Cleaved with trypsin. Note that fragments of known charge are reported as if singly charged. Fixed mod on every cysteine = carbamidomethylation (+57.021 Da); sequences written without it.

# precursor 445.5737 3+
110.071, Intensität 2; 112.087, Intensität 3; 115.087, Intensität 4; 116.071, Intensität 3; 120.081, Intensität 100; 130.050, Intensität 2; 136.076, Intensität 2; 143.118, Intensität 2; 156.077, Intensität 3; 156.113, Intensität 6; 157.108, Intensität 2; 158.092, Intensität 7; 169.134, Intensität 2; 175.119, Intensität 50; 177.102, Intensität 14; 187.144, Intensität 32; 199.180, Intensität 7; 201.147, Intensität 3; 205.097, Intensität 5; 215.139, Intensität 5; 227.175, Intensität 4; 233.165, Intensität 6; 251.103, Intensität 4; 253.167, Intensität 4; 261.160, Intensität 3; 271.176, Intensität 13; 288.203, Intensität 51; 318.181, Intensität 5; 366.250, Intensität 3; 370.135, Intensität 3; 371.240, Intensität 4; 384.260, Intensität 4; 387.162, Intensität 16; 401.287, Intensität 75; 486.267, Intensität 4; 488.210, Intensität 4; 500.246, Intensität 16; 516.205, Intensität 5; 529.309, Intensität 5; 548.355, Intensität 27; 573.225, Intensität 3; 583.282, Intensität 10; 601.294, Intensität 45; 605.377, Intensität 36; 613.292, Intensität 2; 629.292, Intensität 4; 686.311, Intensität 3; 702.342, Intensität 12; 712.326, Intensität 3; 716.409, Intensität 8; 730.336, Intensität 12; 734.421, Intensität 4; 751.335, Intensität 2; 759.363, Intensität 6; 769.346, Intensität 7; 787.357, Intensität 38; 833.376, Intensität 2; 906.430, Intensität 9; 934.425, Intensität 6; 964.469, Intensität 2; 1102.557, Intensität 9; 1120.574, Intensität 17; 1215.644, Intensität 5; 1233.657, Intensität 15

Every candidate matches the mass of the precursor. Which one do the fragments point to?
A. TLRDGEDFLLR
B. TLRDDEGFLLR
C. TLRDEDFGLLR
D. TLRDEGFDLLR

TLRDDEGFLLR, labeled B.

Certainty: very high, 99%
Peak assignments: 112.087 -> imm. R-NH3; 120.081 -> imm. F; 157.108 -> y1-H2O; 158.092 -> y1-NH3; 175.119 -> y1; 177.102 -> GF-CO internal; 187.144 -> a2; 199.180 -> LL-CO internal; 201.147 -> y3^2; 205.097 -> GF internal; 215.139 -> b2; 227.175 -> LL internal; 233.165 -> FL-CO internal; 261.160 -> FL internal; 271.176 -> y2-NH3; 288.203 -> y2; 318.181 -> GFL internal; 371.240 -> b3; 384.260 -> y3-NH3; 387.162 -> RDD internal; 401.287 -> y3; 486.267 -> b4; 500.246 -> LRDD internal; 516.205 -> RDDE internal; 548.355 -> y4; 583.282 -> b5-H2O; 601.294 -> b5; 605.377 -> y5; 702.342 -> a6; 712.326 -> b6-H2O; 716.409 -> y6-H2O; 730.336 -> b6; 734.421 -> y6; 759.363 -> a7; 769.346 -> b7-H2O; 787.357 -> b7; 906.430 -> a8; 934.425 -> b8; 964.469 -> y8; 1102.557 -> y9-H2O; 1120.574 -> y9; 1215.644 -> y10-H2O; 1233.657 -> y10